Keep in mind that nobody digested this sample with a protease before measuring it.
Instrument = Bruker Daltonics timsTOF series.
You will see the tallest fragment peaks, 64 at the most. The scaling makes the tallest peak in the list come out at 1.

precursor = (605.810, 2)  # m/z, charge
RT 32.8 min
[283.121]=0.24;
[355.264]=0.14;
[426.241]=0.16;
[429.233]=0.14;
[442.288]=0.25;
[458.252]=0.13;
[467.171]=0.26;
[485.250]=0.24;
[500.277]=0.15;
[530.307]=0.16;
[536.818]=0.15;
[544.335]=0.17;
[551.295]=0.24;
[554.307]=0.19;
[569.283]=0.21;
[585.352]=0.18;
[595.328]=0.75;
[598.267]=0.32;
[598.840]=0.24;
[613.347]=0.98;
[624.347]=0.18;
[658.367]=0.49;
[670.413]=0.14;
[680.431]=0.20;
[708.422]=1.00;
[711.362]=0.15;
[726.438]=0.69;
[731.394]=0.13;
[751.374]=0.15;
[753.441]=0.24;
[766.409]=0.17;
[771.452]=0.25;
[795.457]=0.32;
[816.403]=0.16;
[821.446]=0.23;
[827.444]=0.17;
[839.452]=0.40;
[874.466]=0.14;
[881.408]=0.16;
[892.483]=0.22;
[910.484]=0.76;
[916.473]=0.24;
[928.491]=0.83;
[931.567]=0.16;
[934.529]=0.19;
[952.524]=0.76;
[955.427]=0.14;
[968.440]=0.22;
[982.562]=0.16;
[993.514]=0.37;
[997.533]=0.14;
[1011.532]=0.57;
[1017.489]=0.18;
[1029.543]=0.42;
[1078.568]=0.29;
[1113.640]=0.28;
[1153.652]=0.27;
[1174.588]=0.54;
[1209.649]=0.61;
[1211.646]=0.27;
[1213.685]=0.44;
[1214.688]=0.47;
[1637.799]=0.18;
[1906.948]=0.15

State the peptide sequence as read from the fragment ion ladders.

Precursor m/z 605.810, charge 2+, neutral mass 1209.605 Da.

y series (read from the C-terminus; start 19.018, water plus a proton):
y2 283.121: +264.103 = a gap consistent with T + Y
y(n) 598.267: +315.146 = a gap that this step does not resolve
y(n) 711.362: +113.095 = L/I
y(n) 839.452: +128.090 = K
y(n) 952.524: +113.072 = L/I
How far from the last y ion to MH+? 258.09 = tentatively E + E

From the N-terminus, the b series, with one proton (1.007) as its origin:
b(n) 500.277: +499.270 = a gap that this step does not resolve
b(n) 613.347: +113.070 = L/I
b(n) 726.438: +113.091 = L/I
b(n) 928.491: +202.053 = a gap consistent with D + S
b(n) 1029.543: +101.052 = T
Subtract the last b ion from the whole peptide (MH+, less water): 163.06 = Y

Result: {258.09}LKLL{202.053}TY, incomplete where a mass is shown. I and L are not distinguished.

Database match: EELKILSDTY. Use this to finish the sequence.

258.09: EE, 258.085 by calculation
202.053: SD, 202.059 by calculation
Whole peptide: calculated 1209.613 Da, measured 1209.605.

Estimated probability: 99%
Annotation: 283.12 (y2+), 598.27 (y5+), 711.36 (y6+), 839.45 (y7+), 952.52 (y8+), 500.28 (b4+), 613.35 (b5+), 726.44 (b6+), 928.49 (b8+), 1029.54 (b9+), 467.17 (y4-H2O+), 821.45 (y7-H2O+), 934.53 (y8-H2O+), 595.33 (b5-H2O+), 708.42 (b6-H2O+), 795.46 (b7-H2O+), 910.48 (b8-H2O+), 1011.53 (b9-H2O+), 585.35 (a5+), 355.26 (internal LKI), 429.23 (internal ILSD)